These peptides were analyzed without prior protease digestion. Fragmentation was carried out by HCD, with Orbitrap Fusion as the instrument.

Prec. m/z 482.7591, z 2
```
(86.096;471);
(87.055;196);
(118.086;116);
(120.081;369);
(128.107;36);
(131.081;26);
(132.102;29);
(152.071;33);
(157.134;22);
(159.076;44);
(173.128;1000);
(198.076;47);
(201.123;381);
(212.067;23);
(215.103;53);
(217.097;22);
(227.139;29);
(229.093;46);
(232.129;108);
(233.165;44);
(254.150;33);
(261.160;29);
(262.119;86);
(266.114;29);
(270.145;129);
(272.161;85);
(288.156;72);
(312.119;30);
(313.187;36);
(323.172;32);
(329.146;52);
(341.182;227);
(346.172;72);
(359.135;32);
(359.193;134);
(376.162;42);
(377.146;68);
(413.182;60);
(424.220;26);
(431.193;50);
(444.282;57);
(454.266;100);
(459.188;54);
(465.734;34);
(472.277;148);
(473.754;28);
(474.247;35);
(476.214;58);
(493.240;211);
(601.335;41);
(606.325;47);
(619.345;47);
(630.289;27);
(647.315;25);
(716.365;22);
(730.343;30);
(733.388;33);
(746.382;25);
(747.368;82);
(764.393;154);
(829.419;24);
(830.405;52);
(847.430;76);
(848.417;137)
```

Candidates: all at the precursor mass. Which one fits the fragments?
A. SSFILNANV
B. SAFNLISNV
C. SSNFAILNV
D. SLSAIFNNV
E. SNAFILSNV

Pick D, SLSAIFNNV.

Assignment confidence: 0.99
Matched peaks: y1 118.086 | y2 232.129 | y3 346.172 | y4 493.240 | y5 606.325 | y7 764.393 | b2 201.123 | b3 288.156 | b4 359.193 | b5 472.277 | b6 619.345 | b7 733.388 | b8 847.430 | y2-NH3 215.103 | y3-NH3 329.146 | y4-NH3 476.214 | y7-H2O 746.382 | y7-NH3 747.368 | b3-H2O 270.145 | b4-H2O 341.182 | b5-H2O 454.266 | b6-H2O 601.335 | b7-NH3 716.365 | b8-H2O 829.419 | b8-NH3 830.405 | a2 173.128 | a5 444.282 | prec-H2O++ 473.754 | prec-NH3++ 474.247 | int(SA-CO) 131.081 | int(SA) 159.076 | int(NN) 229.093 | int(IF-CO) 233.165 | int(LSA-H2O) 254.150 | int(IF) 261.160 | int(FN) 262.119 | int(LSA) 272.161 | int(FNN) 376.162 | Imm-L/I 86.096 | Imm-N 87.055 | Imm-F 120.081